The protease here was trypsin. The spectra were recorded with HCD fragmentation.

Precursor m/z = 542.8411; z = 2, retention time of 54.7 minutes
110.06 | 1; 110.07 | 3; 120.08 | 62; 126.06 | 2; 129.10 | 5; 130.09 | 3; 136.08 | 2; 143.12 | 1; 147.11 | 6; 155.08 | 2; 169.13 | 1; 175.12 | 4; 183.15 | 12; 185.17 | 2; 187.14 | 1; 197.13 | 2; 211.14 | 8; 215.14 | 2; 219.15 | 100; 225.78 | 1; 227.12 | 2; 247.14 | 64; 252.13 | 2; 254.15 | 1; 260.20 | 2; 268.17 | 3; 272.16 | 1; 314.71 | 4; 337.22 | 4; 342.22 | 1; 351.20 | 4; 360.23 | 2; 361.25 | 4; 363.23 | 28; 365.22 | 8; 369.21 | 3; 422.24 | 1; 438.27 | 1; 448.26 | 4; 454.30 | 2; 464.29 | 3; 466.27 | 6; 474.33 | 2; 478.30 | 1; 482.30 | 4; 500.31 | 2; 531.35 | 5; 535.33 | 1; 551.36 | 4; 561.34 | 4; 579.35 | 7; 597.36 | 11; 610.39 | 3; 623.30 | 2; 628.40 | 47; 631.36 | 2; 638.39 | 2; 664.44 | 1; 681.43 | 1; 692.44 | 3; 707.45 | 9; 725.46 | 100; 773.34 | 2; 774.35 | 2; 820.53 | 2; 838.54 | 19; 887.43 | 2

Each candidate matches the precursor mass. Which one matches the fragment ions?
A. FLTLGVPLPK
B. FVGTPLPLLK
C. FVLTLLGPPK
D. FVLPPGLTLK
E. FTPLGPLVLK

Best fit: D
b and y ions matched in the spectrum: 3 for A, 4 for B, 6 for C, 12 for D and 2 for E.

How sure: 99%
Peak annotations:
F immonium	120.08
y1-H2O	129.10
y1-NH3	130.09
y1	147.11
int(PG)	155.08
int(LP-CO)	183.15
int(LT-CO)	187.14
int(LT-H2O)	197.13
int(LP)	211.14
int(LT)	215.14
a2	219.15
b2	247.14
int(PPG)	252.13
int(GLT-H2O)	254.15
y2	260.20
int(PGL)	268.17
int(GLT)	272.16
y6^2	314.71
b3-H2O	342.22
b3	360.23
y3	361.25
y7^2	363.23
int(LPPG)	365.22
int(PGLT)	369.21
int(PPGLT)	466.27
y4	474.33
int(PGLTL)	482.30
y5	531.35
int(PPGLTL)	579.35
y6-H2O	610.39
y6	628.40
y7-H2O	707.45
y7	725.46
y8-H2O	820.53
y8	838.54